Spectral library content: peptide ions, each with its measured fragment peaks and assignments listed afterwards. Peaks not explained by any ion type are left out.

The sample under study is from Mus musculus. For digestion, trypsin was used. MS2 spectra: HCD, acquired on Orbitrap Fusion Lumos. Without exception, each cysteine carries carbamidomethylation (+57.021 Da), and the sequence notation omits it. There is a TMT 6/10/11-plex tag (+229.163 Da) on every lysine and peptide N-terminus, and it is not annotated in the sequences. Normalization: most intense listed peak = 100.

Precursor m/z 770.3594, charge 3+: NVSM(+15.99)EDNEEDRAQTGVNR
175.12 [4] = y1
230.17 [4] = intact tag
272.14 [2] = y2-NH3
316.22 [3] = a1
344.21 [5] = b1
415.29 [3] = a2
442.74 [1] = y8-NH3++
443.28 [4] = b2
445.25 [2] = y4
451.25 [12] = y8++
502.32 [3] = a3
508.77 [6] = y9++
530.31 [3] = b3
546.30 [3] = y5
573.29 [2] = y10++
613.35 [2] = b4-CH4SO
637.81 [1] = y11++
674.36 [2] = y6
686.32 [3] = y12-NH3++
694.83 [18] = y12++
728.37 [1] = y7-NH3
742.39 [3] = b5-CH4SO
745.39 [5] = y7
749.03 [100] = precursor-CH4SO+++
752.34 [4] = y13++
764.36 [2] = precursor-H2O+++
816.86 [2] = y14++
857.42 [8] = b6-CH4SO
901.50 [2] = y8
921.42 [2] = b6
971.46 [2] = b7-CH4SO
999.50 [2] = y9-NH3
1035.47 [2] = b7
1100.50 [2] = b8-CH4SO
1128.54 [2] = y10-NH3
1344.57 [3] = b10-CH4SO
How sure: 0.99

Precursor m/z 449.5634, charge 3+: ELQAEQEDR
158.09 [12] = y1-NH3
173.09 [6] = internal-AE-CO
175.12 [54] = y1
201.09 [4] = internal-AE
230.11 [4] = internal-EQ-CO
230.17 [37] = intact tag
240.10 [10] = internal-EQ-H2O
258.11 [4] = internal-EQ
273.12 [7] = y2-NH3
290.15 [27] = y2
331.22 [26] = a1
359.21 [100] = b1
401.18 [5] = y3-H2O
402.16 [4] = y3-NH3
419.19 [20] = y3
444.30 [23] = a2
454.29 [4] = b2-H2O
472.30 [95] = b2
529.24 [12] = y4-H2O
530.22 [21] = y4-NH3
547.25 [36] = y4
572.36 [17] = a3
583.33 [8] = b3-NH3
600.36 [79] = b3
643.40 [5] = a4
654.37 [7] = b4-NH3
658.28 [21] = y5-H2O
671.39 [22] = b4
676.29 [20] = y5
747.33 [22] = y6
800.43 [5] = b5
How sure: 0.99

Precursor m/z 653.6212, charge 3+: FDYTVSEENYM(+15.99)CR
120.08 [20] = imm F
136.08 [49] = imm Y
175.12 [25] = y1
230.17 [47] = intact tag
318.12 [14] = y2-NH3
335.15 [14] = y2
377.24 [10] = b1
418.19 [13] = y3-CH4SO
482.19 [12] = y3
492.27 [100] = b2
581.25 [14] = y4-CH4SO
627.33 [15] = a3
655.33 [62] = b3
695.29 [29] = y5-CH4SO
728.38 [17] = a4
738.37 [56] = b4-H2O
756.38 [76] = b4
759.29 [15] = y5
824.34 [25] = y6-CH4SO
827.45 [8] = a5
855.45 [14] = b5
888.33 [8] = y6
924.47 [12] = b6-H2O
953.38 [17] = y7-CH4SO
1040.41 [48] = y8-CH4SO
How sure: 0.99